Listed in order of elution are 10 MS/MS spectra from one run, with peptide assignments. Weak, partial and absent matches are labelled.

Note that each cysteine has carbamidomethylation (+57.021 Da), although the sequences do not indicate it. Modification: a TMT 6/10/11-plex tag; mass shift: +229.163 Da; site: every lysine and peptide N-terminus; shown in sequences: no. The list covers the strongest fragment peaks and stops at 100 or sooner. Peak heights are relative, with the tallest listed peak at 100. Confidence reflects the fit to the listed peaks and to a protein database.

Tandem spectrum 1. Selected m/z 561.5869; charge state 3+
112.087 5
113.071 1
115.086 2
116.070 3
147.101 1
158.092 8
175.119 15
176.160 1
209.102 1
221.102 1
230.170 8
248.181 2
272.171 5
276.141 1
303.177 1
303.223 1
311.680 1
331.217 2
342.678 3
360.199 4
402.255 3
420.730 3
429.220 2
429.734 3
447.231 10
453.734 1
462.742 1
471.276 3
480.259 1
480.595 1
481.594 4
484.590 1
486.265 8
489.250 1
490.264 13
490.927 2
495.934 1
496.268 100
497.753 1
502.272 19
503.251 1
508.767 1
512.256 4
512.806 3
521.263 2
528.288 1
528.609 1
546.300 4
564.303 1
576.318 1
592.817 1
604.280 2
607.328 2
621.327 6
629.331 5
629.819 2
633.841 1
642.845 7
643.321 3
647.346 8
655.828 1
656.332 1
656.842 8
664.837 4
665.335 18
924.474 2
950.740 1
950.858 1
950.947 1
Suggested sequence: TAS[Phospho]SGSRT[Phospho]VSGGAR
Confidence in the match: 25%
Lower-ranked matches: TAS[Phospho]SGS[Phospho]RTVSGGAR, 25%; TAS[Phospho]S[Phospho]GSRTVSGGAR, 20%; TASSGS[Phospho]RT[Phospho]VSGGAR, 10%
These differ only in where the modification sits.
Fragment matches (best match):
| m/z | ion |
|---|---|
| 175.119 | y1 |
| 447.231 | y5 |
| 230.170 | cleaved tag |
| 158.092 | y1-NH3 |
| 629.331 | y7-H3PO4 |
| 112.087 | immonium R-NH3 |
| 546.300 | y6 |
| 360.199 | y4 |
| 429.734 | b7-H3PO4 2+ |
| 471.276 | b3-H3PO4 |
| 402.255 | b2 |
| 429.220 | y5-H2O |
| 331.217 | b1 |
| 528.288 | y6-H2O |
| 303.223 | a1 |
| 508.767 | y11-H3PO4 2+ |
| 303.177 | y3 |

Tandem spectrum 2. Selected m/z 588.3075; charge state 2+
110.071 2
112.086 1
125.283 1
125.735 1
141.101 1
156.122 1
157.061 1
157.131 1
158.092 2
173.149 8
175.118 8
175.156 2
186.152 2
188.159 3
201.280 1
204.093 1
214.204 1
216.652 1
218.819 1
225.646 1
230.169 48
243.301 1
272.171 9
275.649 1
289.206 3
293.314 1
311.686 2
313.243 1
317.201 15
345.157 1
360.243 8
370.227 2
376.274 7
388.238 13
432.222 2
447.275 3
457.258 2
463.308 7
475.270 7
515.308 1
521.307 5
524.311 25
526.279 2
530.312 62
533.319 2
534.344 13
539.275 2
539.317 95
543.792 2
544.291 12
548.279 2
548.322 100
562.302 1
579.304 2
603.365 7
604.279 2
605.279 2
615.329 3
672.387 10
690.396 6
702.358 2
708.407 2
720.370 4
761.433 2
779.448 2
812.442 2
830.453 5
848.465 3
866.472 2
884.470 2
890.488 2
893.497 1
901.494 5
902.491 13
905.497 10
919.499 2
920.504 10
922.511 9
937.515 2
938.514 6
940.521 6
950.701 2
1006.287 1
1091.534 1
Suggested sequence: SASS[Phospho]ASK
Confidence in the match: 99%
Precursor mass error: +0.3 ppm | Share of listed intensity explained: 41% | Cleavages seen: 6 of 6 | Protein: Uncharacterized protein (CHLRE_11g477100v5, A0A2K3D8F0) | Protein positions: 216-222
Fragment matches:
| m/z | ion |
|---|---|
| 539.317 | prec-H3PO4 2+ |
| 230.169 | cleaved tag |
| 317.201 | b1 |
| 534.344 | y3 |
| 388.238 | b2 |
| 544.291 | b4-H3PO4 |
| 360.243 | a2 |
| 376.274 | y1 |
| 475.270 | b3 |
| 463.308 | y2 |
| 603.365 | y4-H3PO4 |
| 690.396 | y5-H3PO4 |
| 615.329 | b5-H3PO4 |
| 289.206 | a1 |
| 447.275 | a3 |
| 702.358 | b6-H3PO4 |
| 370.227 | b2-H2O |
| 579.304 | prec-H2O 2+ |
| 457.258 | b3-H2O |
| 761.433 | y6-H3PO4 |

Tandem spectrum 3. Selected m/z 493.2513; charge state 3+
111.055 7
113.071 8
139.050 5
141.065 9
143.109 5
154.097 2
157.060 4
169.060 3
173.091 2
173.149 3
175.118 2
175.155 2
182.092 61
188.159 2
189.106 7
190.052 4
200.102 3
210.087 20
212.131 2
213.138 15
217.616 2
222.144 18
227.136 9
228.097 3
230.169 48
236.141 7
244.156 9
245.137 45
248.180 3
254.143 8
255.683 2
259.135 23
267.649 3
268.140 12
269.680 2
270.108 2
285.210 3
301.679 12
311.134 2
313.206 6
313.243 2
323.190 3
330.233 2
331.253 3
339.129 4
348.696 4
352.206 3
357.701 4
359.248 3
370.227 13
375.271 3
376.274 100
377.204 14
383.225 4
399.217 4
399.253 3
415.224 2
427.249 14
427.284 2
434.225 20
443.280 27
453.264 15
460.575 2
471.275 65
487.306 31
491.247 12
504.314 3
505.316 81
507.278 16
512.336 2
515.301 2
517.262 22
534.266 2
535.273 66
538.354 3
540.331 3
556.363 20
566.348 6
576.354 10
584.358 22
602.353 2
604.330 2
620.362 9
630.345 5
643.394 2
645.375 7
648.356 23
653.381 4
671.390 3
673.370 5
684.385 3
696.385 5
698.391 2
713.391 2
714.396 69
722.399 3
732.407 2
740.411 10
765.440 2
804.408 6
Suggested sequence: M[Oxidation]GTLSS[Phospho]AEK
Confidence in the match: 90%
Lower-ranked matches: M[Oxidation]GTLS[Phospho]SAEK, 10%
These differ only in where the modification sits.
Precursor mass error: +1.3 ppm | Share of listed intensity explained: 49% | Cleavages seen: 7 of 8 | Protein: Outer dynein arm protein 1 (ODA1, A8JF70) | Protein positions: 262-270
Fragment matches (best match):
| m/z | ion |
|---|---|
| 376.274 | y1 |
| 505.316 | y2 |
| 535.273 | b3 |
| 471.275 | b3-CH4SO |
| 230.169 | cleaved tag |
| 487.306 | y2-H2O |
| 648.356 | b4 |
| 517.262 | b3-H2O |
| 584.358 | b4-CH4SO |
| 434.225 | b2 |
| 507.278 | a3 |
| 377.204 | b1 |
| 370.227 | b2-CH4SO |
| 576.354 | y3 |
| 620.362 | a4 |
| 244.156 | y2-H2O 2+ |
| 645.375 | y4-H3PO4 |
| 804.408 | b6-H3PO4 |
| 630.345 | b4-H2O |
| 671.390 | b5-CH4SO |
| 359.248 | y1-NH3 |
| 323.190 | y4-H3PO4 2+ |
| 732.407 | y5-H3PO4 |

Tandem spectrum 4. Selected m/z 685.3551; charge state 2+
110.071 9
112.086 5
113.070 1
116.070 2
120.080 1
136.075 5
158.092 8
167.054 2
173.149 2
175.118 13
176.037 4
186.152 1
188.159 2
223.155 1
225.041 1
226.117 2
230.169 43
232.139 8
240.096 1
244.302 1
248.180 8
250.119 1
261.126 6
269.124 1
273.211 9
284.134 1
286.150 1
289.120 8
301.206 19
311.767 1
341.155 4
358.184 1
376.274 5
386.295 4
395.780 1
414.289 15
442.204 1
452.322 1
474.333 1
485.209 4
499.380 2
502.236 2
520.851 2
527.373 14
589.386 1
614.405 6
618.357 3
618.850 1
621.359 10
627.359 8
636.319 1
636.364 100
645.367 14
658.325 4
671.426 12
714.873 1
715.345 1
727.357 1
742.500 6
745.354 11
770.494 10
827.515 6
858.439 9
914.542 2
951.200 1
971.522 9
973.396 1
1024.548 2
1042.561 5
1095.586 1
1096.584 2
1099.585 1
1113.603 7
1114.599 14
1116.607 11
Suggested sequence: ALLSGVGSGS[Phospho]GR
Confidence in the match: 95%
Precursor mass error: -0.6 ppm | Share of listed intensity explained: 65% | Cleavages seen: 10 of 11 | Protein: AAA+ ATPase domain-containing protein (CHLRE_06g265950v5, A0A2K3DN16) | Protein positions: 5317-5328
Fragment matches:
| m/z | ion |
|---|---|
| 636.364 | prec-H3PO4 2+ |
| 230.169 | cleaved tag |
| 301.206 | b1 |
| 414.289 | b2 |
| 527.373 | b3 |
| 175.118 | y1 |
| 671.426 | b5 |
| 745.354 | y9-H3PO4 |
| 770.494 | b6 |
| 971.522 | y11-H3PO4 |
| 858.439 | y10-H3PO4 |
| 273.211 | a1 |
| 232.139 | y2 |
| 158.092 | y1-NH3 |
| 827.515 | b7 |
| 742.500 | a6 |
| 614.405 | b4 |
| 112.086 | immonium R-NH3 |
| 386.295 | a2 |
| 658.325 | y8-H3PO4 |
| 502.236 | y6-H3PO4 |
| 499.380 | a3 |
| 914.542 | b8 |
| 358.184 | y4-H3PO4 |

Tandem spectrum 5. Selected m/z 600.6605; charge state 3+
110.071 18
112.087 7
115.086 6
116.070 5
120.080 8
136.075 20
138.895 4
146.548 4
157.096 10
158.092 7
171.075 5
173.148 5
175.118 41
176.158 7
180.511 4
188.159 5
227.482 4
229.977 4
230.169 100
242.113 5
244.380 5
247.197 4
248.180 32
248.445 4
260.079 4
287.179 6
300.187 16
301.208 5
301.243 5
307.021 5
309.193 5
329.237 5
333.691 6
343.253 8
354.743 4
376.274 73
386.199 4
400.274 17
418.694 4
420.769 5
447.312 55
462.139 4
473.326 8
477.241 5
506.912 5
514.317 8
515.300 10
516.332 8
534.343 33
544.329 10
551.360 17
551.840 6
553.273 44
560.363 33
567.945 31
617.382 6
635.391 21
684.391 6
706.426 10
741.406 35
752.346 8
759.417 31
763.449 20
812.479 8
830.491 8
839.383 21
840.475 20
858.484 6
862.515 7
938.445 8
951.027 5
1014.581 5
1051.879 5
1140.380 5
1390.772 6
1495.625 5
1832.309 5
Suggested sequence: LGNS[Phospho]TGVVGATSAK
Confidence in the match: 75%
Lower-ranked matches: LGNST[Phospho]GVVGATSAK, 25%
These differ only in where the modification sits.
Fragment matches (best match):
| m/z | ion |
|---|---|
| 230.169 | cleaved tag |
| 376.274 | y1 |
| 447.312 | y2 |
| 741.406 | b6-H3PO4 |
| 534.343 | y3 |
| 635.391 | y4 |
| 839.383 | b6 |
| 840.475 | b7-H3PO4 |
| 763.449 | y6 |
| 400.274 | b2 |
| 706.426 | y5 |
| 938.445 | b7 |
| 343.253 | b1 |
| 514.317 | b3 |
| 516.332 | y3-H2O |
| 862.515 | y7 |
| 617.382 | y4-H2O |
| 684.391 | b5-H3PO4 |
| 309.193 | y4-H2O 2+ |

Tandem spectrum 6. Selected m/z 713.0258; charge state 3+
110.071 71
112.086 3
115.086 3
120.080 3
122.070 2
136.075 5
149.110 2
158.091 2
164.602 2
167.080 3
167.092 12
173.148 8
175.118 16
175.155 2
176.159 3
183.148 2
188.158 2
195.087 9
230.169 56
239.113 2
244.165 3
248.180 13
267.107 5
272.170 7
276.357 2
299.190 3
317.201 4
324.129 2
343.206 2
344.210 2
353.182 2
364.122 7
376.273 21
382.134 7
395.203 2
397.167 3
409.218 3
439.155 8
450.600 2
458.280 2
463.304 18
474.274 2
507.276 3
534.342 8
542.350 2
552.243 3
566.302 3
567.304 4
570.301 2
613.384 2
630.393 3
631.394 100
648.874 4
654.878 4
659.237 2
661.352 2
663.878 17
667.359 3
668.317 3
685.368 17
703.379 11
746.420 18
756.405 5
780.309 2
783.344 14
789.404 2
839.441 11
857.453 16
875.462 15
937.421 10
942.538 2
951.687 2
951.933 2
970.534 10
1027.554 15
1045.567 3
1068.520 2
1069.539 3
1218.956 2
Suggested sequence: ST[Phospho]GLDATLGHEDPASK
Confidence in the match: 50%
Lower-ranked matches: S[Phospho]TGLDATLGHEDPASK, 45%
These differ only in where the modification sits.
Protein: Calponin-homology (CH) domain-containing protein (CHLRE_17g704300v5, A0A2K3CP55) | Protein positions: 1859-1874
Fragment matches (best match):
| m/z | ion |
|---|---|
| 631.394 | y4 |
| 110.071 | immonium H |
| 230.169 | cleaved tag |
| 376.273 | y1 |
| 463.304 | y2 |
| 746.420 | y5 |
| 685.368 | b5-H3PO4 |
| 857.453 | b7-H3PO4 |
| 1027.554 | b9-H3PO4 |
| 875.462 | y6 |
| 783.344 | b5 |
| 167.092 | internal GH-CO |
| 970.534 | b8-H3PO4 |
| 937.421 | b7-H2O |
| 195.087 | internal GH |
| 439.155 | internal GHED |
| 534.342 | y3 |
| 382.134 | internal HED |
| 364.122 | internal HED-H2O |
| 267.107 | internal HE |
| 756.405 | b6-H3PO4 |
| 317.201 | b1 |
| 668.317 | b4 |
| 1069.539 | y8 |
| 409.218 | internal TLGH |
| 239.113 | internal HE-CO |
| 613.384 | y4-H2O |
| 1068.520 | b8 |
| 324.129 | internal GHE |

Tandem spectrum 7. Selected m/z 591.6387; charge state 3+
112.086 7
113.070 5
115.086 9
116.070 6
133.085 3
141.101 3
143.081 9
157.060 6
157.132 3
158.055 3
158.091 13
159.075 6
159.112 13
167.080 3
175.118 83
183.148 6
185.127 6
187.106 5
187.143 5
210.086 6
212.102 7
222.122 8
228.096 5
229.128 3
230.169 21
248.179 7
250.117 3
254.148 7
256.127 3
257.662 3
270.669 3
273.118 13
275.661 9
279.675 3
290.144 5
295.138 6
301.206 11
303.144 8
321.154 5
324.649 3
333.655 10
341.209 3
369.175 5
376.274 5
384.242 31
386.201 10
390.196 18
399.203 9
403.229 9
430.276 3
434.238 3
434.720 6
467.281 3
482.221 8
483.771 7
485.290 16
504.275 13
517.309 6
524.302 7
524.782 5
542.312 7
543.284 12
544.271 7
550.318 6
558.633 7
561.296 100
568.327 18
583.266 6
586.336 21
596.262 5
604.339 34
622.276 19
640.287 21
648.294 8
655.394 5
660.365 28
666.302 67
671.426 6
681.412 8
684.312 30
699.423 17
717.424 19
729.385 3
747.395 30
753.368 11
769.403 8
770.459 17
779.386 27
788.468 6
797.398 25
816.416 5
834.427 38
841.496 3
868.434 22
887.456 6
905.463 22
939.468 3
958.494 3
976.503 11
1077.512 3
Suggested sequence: AT[Phospho]TTLAASSVGTLDR
Confidence in the match: 98%
Precursor mass error: +1.3 ppm | Share of listed intensity explained: 67% | Cleavages seen: 14 of 14 | Protein: Cilia- and flagella-associated protein 100 (FAP100, A8I4E9) | Protein positions: 94-108
Fragment matches:
| m/z | ion |
|---|---|
| 561.296 | y5 |
| 175.118 | y1 |
| 666.302 | b4-H2O |
| 834.427 | y8 |
| 384.242 | b2-H3PO4 |
| 747.395 | y7 |
| 684.312 | b4 |
| 660.365 | y6 |
| 779.386 | b5-H2O |
| 797.398 | b5 |
| 905.463 | y9 |
| 868.434 | b6 |
| 230.169 | cleaved tag |
| 586.336 | b4-H3PO4 |
| 699.423 | b5-H3PO4 |
| 770.459 | b6-H3PO4 |
| 485.290 | b3-H3PO4 |
| 504.275 | y4 |
| 158.091 | y1-NH3 |
| 273.118 | y2-NH3 |
| 159.112 | internal SV-CO |
| 543.284 | y5-H2O |
| 976.503 | y10 |
| 301.206 | b1 |
| 386.201 | y3-NH3 |
| 115.086 | internal AA-CO |
| 143.081 | internal AA |
| 403.229 | y3 |
| 769.403 | a5 |
| 482.221 | b2 |
| 112.086 | immonium R-NH3 |
| 544.271 | y5-NH3 |
| 583.266 | b3 |
| 887.456 | y9-H2O |
| 185.127 | internal LA |
| 159.075 | internal AS |
| 816.416 | y8-H2O |
| 187.106 | internal SV |
| 290.144 | y2 |
| 157.132 | internal LA-CO |
| 841.496 | b7-H3PO4 |
| 958.494 | y10-H2O |
| 939.468 | b7 |
| 729.385 | y7-H2O |

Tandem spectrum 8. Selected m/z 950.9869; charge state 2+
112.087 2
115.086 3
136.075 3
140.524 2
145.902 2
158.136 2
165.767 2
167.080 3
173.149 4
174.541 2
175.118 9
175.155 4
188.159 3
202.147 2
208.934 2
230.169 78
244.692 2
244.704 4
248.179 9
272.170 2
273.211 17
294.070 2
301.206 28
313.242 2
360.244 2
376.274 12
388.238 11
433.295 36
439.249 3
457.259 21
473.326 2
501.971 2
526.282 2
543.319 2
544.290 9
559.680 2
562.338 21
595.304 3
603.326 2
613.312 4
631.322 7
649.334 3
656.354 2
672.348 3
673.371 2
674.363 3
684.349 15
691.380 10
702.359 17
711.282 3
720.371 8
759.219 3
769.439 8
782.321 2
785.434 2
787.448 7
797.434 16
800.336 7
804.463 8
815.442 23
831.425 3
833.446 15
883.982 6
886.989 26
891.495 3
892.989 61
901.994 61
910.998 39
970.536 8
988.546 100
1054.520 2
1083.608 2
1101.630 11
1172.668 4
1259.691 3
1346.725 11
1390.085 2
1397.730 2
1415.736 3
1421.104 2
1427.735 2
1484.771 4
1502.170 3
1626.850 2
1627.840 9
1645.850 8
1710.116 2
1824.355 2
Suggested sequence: ASS[Phospho]SSALPSLEEGK
Confidence in the match: 95%
Precursor mass error: -0.2 ppm | Share of listed intensity explained: 59% | Cleavages seen: 13 of 13 | Protein: Uncharacterized protein (CHLRE_03g185150v5, A8IRJ4) | Protein positions: 64-77
Fragment matches:
| m/z | ion |
|---|---|
| 988.546 | y7 |
| 230.169 | cleaved tag |
| 901.994 | prec-H3PO4 2+ |
| 433.295 | y2 |
| 301.206 | b1 |
| 815.442 | b7-H3PO4 |
| 457.259 | b3-H3PO4 |
| 562.338 | y3 |
| 273.211 | a1 |
| 702.359 | b6-H3PO4 |
| 376.274 | y1 |
| 388.238 | b2 |
| 1346.725 | y11 |
| 1101.630 | y8 |
| 691.380 | y4 |
| 544.290 | b4-H3PO4 |
| 804.463 | y5 |
| 970.536 | y7-H2O |
| 631.322 | b5-H3PO4 |
| 800.336 | b6 |
| 1172.668 | y9 |
| 891.495 | y6 |
| 1259.691 | y10 |
| 711.282 | b5-H2O |
| 673.371 | y4-H2O |
| 782.321 | b6-H2O |
| 360.244 | a2 |

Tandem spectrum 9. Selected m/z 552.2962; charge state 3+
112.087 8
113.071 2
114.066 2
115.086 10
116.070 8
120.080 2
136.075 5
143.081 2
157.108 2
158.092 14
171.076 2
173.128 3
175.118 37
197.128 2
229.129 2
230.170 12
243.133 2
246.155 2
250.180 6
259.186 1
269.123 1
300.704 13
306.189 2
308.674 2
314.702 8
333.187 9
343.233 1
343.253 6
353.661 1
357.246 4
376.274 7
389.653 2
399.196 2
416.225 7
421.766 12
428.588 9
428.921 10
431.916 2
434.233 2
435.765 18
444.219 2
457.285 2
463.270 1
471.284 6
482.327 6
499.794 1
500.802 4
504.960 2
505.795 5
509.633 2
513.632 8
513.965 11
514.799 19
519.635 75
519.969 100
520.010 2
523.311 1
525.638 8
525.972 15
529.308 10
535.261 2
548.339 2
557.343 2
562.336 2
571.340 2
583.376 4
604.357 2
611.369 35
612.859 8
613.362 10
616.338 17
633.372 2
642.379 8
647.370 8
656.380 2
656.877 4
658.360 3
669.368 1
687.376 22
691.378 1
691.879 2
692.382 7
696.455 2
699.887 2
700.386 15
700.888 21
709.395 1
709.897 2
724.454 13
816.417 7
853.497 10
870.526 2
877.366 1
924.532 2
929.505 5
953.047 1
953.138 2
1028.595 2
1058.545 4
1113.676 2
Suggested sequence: IRELEASLT[Phospho]SAR
Confidence in the match: 85%
Lower-ranked matches: IRELEAS[Phospho]LTSAR, 10%
These differ only in where the modification sits.
Precursor mass error: +0.8 ppm | Share of listed intensity explained: 66% | Cleavages seen: 10 of 11 | Protein: Tektin (CHLREDRAFT_24358, A8J8F6) | Protein positions: 448-459
Fragment matches (best match):
| m/z | ion |
|---|---|
| 519.969 | prec-H3PO4 3+ isotope |
| 519.635 | prec-H3PO4 3+ |
| 175.118 | y1 |
| 611.369 | b3-NH3 |
| 687.376 | y7-H3PO4 |
| 514.799 | b7 2+ |
| 435.765 | b5 2+ |
| 616.338 | y6-H3PO4 |
| 158.092 | y1-NH3 |
| 724.454 | b4-NH3 |
| 230.170 | cleaved tag |
| 613.362 | b9-H3PO4 2+ isotope |
| 529.308 | y5-H3PO4 |
| 853.497 | b5-NH3 |
| 333.187 | y3 |
| 314.702 | b3 2+ |
| 112.087 | immonium R-NH3 |
| 612.859 | b9-H3PO4 2+ |
| 816.417 | y8-H3PO4 |
| 416.225 | y4-H3PO4 |
| 482.327 | b2-NH3 |
| 250.180 | b2 2+ |
| 343.253 | b1 |
| 471.284 | b6 2+ |
| 929.505 | y9-H3PO4 |
| 505.795 | b7-H2O 2+ |
| 1058.545 | y10-H3PO4 |
| 229.129 | y2-NH3 |
| 924.532 | b6-NH3 |
| 1028.595 | b7 |
| 656.380 | b10-H3PO4 2+ |
| 562.336 | b8-H2O 2+ |
| 308.674 | y6-H3PO4 2+ |
| 571.340 | b8 2+ |
| 246.155 | y2 |
| 870.526 | b5 |
| 306.189 | b3-NH3 2+ |
| 243.133 | internal EL |
| 157.108 | y1-H2O |

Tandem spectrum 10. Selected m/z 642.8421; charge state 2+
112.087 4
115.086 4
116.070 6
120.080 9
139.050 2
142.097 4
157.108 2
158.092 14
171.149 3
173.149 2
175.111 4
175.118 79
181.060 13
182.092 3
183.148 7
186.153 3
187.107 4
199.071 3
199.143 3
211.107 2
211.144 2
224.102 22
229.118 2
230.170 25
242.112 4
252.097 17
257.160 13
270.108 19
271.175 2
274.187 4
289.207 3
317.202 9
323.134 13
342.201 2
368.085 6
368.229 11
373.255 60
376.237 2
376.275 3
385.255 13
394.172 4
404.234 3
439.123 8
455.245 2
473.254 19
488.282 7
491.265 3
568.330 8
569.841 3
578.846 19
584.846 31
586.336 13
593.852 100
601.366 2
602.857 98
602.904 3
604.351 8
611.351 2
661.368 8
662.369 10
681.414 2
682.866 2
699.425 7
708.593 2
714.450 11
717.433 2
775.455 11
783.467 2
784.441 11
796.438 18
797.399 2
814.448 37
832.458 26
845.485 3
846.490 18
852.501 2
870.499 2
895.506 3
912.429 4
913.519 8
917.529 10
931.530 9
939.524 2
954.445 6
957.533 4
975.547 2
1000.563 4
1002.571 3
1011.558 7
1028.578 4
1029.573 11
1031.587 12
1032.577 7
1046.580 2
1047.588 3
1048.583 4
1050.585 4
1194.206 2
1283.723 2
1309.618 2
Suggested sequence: SSS[Phospho]LLDVVR
Confidence in the match: 98%
Precursor mass error: +0.6 ppm | Share of listed intensity explained: 43% | Cleavages seen: 8 of 8 | Protein: AAA+ ATPase domain-containing protein (CHLRE_17g747247v5, A0A2K3CS49) | Protein positions: 173-181
Fragment matches:
| m/z | ion |
|---|---|
| 593.852 | prec-H3PO4 2+ |
| 175.118 | y1 |
| 373.255 | y3 |
| 814.448 | b6-H3PO4 |
| 230.170 | cleaved tag |
| 473.254 | b3-H3PO4 |
| 158.092 | y1-NH3 |
| 257.160 | y2-NH3 |
| 586.336 | b4-H3PO4 |
| 714.450 | y6 |
| 317.202 | b1 |
| 913.519 | b7-H3PO4 |
| 488.282 | y4 |
| 699.425 | b5-H3PO4 |
| 274.187 | y2 |
| 112.087 | immonium R-NH3 |
| 912.429 | b6 |
| 394.172 | internal S[Phospho]LL |
| 404.234 | b2 |
| 289.207 | a1 |
| 157.108 | y1-H2O |
| 783.467 | y7-H3PO4 |
| 342.201 | internal LLD |
| 870.499 | y8-H3PO4 |
| 601.366 | y5 |
| 797.399 | b5 |
| 376.237 | a2 |

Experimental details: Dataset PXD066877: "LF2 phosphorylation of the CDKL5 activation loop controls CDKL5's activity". The biological material was derived from Chlamydomonas reinhardtii. Recorded for this sample: method: TMT 6-plex, Q Exactive Plus. Peptides were generated by digestion with trypsin. Fragmentation: HCD.